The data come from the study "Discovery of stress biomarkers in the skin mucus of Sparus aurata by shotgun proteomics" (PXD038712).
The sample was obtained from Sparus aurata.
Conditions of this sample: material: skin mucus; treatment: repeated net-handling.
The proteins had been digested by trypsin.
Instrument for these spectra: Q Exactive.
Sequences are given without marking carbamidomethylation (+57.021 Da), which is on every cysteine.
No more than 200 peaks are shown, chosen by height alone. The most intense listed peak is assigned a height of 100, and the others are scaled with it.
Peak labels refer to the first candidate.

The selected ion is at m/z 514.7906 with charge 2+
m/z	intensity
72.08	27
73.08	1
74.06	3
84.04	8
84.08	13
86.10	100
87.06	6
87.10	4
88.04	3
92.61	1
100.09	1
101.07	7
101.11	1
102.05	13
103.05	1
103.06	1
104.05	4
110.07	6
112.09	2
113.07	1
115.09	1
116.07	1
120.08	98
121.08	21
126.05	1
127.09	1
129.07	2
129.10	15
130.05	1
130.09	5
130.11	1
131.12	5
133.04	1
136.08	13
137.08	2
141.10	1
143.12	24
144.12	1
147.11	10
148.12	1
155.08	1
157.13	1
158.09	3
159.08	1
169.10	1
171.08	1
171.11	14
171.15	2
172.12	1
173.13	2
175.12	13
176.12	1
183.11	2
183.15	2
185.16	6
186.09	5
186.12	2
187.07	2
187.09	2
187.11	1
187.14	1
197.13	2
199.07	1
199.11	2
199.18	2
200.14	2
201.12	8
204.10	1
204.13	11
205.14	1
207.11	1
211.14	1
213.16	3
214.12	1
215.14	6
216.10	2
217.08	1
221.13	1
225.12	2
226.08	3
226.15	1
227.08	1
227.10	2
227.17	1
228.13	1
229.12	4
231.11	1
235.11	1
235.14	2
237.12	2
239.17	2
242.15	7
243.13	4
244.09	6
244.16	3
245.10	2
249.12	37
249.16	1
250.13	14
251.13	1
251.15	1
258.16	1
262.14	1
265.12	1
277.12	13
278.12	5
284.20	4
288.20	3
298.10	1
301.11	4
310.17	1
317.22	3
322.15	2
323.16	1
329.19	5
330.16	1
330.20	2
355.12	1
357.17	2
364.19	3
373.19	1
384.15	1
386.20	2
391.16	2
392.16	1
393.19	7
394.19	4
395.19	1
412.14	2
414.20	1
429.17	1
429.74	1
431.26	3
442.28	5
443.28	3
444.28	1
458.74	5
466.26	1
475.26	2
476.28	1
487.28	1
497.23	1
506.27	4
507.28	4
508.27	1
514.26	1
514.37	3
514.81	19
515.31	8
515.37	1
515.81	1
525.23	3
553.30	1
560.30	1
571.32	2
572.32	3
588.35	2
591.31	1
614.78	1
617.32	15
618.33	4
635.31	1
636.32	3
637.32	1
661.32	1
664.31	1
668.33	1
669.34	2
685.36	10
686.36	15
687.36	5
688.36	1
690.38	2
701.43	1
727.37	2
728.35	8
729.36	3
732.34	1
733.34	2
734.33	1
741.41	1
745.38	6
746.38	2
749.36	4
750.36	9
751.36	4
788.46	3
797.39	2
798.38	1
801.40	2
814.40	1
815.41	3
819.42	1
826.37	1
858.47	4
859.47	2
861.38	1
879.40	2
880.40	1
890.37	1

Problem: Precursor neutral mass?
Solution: 1027.567 Da, where the mass equals 2 times (m/z − 1.00728).

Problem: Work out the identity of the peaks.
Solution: y(1)+ 147.11, y(2)+ 204.13, y(3)+ 317.22, y(4)+ 431.26, y(5)+ 560.30, y(6)+ 617.32, y(7)+ 745.38, y(7)++ 373.19, y(8)+ 858.47, y(8)++ 429.74, b(2)+ 171.11, b(3)+ 284.20, y(1)-H2O+ 129.10, y(1)-NH3+ 130.09, y(2)-H2O+ 186.12, y(2)-NH3+ 187.11, y(7)-H2O+ 727.37, y(7)-NH3+ 728.35, y(7)-H2O++ 364.19, a(2)+ 143.12, prec-NH3++ 506.27, internal-GEN 301.11, internal-ENI 357.17, internal-GENI 414.20, internal-QGEN 429.17, imm(E-H2O) 84.04, imm(K-NH3) 84.08, imm(L/I) 86.10, imm(N) 87.06, imm(Q) 101.07, imm(K) 101.11, imm(E) 102.05, imm(L/I) isotope 87.10, imm(E) isotope 103.06, y(1)-H2O+ isotope 130.11, a(2)+ isotope 144.12, y(1)+ isotope 148.12, b(2)+ isotope 172.12, y(2)+ isotope 205.14, y(6)+ isotope 618.33, y(7)-NH3+ isotope 729.36, y(7)+ isotope 746.38, y(8)+ isotope 859.47

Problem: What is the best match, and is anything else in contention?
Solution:
1. GLLQGENIGK, probability 0.99